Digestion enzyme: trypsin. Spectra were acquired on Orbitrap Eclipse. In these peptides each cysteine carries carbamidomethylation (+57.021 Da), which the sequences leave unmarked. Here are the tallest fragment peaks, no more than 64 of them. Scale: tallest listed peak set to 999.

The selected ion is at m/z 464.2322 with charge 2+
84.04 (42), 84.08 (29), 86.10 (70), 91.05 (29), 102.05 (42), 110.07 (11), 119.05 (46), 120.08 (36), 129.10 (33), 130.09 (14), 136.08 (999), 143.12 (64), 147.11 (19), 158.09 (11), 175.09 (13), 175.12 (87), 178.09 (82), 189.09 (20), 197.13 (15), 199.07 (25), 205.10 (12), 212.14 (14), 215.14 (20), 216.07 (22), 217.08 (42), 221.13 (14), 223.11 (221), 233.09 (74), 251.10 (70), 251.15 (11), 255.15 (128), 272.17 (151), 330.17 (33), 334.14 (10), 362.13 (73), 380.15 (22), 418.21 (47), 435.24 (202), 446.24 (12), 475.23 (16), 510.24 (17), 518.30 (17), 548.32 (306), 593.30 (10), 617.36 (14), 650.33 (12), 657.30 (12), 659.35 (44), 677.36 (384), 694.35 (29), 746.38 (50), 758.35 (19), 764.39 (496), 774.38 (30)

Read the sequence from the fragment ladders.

The 2+ precursor at m/z 464.2322 corresponds to a neutral mass of 926.450 Da.

We read the y series from the C-terminus, starting from water plus a proton (19.018):
y1 175.12: +156.10 = R
y2 272.17: +97.05 = P
y3 435.24: +163.07 = Y
y4 548.32: +113.08 = L/I
y5 677.36: +129.04 = E
y6 764.39: +87.03 = S
Step from the last y ion to MH+: 163.07 = Y

b series (read from the N-terminus; start 1.007, a proton):
b2 251.10: +250.09 = possibly S + Y (order not shown)
b3 380.15: +129.05 = E

Peptide: YSEIYPR | calculated mass: 926.450 Da. The masses do not tell L from I, so that choice is not read from the ladders.

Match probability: 99%
Identified fragments: immonium E-18 = 84.04 | immonium L/I = 86.10 | immonium E = 102.05 | immonium Y = 136.08 | y1-17 = 158.09 | y1 = 175.12 | int. SE-28 = 189.09 | int. SE-18 = 199.07 | int. SE = 217.08 | a2 = 223.11 | b2-18 = 233.09 | b2 = 251.10 | y2-17 = 255.15 | y2 = 272.17 | int. SEI = 330.17 | b3-18 = 362.13 | b3 = 380.15 | y3-17 = 418.21 | y3 = 435.24 | y4 = 548.32 | y5-18 = 659.35 | y5 = 677.36 | y6-18 = 746.38 | y6 = 764.39